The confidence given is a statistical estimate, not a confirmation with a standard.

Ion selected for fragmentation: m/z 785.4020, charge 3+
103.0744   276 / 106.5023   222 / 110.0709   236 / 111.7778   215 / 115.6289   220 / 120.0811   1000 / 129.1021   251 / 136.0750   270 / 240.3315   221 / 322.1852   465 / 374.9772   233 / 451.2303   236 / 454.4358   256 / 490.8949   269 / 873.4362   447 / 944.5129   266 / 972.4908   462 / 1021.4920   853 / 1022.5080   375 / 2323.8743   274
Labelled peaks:
Imm-F: 120.0811
y2: 322.1852
y3: 451.2303
b8: 873.4362
b9: 972.4908
y9: 1021.4920
Top candidate: MATERGNLVFLTGSAQNIEFR
Probability: 90%
Elemental formula: C102H164N30O32S
Explained intensity: 49%
Backbone bonds with an ion: 5 of 20
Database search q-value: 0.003
Source protein: Cubilin (CUBN, O60494)
Residues: 44-64
Taxon: Homo sapiens
Observed mass: 2353.184 Da
Residues the ladder does not order: M1-L8, F10-T12, G13-I18, F20-R21

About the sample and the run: The sample originates from Homo sapiens. Sample conditions: run type: fraction series; material: kidney cortex biopsy, pooled; fraction: gel slice 01. Enzyme: trypsin. For these measurements the instrument was Q Exactive HF.